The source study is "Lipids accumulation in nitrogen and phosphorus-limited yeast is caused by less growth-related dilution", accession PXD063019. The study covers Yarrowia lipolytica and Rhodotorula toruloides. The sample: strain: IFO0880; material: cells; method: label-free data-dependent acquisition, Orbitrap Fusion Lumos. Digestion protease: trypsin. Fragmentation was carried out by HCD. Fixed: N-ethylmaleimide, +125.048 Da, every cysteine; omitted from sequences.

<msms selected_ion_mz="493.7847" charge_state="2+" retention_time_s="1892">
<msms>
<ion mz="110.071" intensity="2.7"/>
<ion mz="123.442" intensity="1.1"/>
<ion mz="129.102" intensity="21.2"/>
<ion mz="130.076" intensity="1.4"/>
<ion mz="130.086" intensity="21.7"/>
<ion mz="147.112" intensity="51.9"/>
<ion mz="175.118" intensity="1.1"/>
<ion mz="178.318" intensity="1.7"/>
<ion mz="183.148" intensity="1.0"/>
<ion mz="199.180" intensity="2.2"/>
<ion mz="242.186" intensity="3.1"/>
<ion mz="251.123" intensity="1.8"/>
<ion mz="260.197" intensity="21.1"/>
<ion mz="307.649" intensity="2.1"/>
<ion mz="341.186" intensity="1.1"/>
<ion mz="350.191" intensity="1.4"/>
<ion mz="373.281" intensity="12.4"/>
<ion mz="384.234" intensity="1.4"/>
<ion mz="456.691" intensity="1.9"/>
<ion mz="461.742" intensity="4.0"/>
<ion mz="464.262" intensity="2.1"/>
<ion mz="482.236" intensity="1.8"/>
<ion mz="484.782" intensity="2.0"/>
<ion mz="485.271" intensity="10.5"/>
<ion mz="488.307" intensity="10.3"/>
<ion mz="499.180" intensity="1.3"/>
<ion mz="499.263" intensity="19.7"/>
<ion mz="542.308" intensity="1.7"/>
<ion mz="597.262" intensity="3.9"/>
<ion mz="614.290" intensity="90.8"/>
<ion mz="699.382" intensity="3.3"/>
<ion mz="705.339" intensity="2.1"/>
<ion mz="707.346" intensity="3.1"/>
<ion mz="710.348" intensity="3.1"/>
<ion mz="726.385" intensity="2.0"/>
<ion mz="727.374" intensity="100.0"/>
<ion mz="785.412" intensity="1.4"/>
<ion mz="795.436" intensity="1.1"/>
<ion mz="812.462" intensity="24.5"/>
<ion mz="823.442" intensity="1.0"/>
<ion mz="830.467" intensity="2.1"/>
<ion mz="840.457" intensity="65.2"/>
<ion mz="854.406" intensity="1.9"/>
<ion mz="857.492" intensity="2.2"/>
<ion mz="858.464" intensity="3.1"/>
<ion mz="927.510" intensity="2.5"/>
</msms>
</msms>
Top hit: RLNDDIIK (confidence 99%)
Modified residues: none; Elemental formula: C42H75N13O14; Theoretical neutral mass: 985.5556 Da; Mass error: -0.8 ppm; Bond coverage: 6 of 7; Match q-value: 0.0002
Peaks accounted for:
y1: 147.11
y2: 260.20
y3: 373.28
y4: 488.31
y7: 830.47
b3: 384.23
b4: 499.26
b5: 614.29
b5 2+: 307.65
b6: 727.37
b7: 840.46
y1-H2O: 129.10
y1-NH3: 130.09
y2-H2O: 242.19
y6-H2O 2+: 350.19
b4-NH3: 482.24
b5-NH3: 597.26
b6-NH3: 710.35
a6: 699.38
a7: 812.46
p-H2O 2+: 484.78
p-NH3 2+: 485.27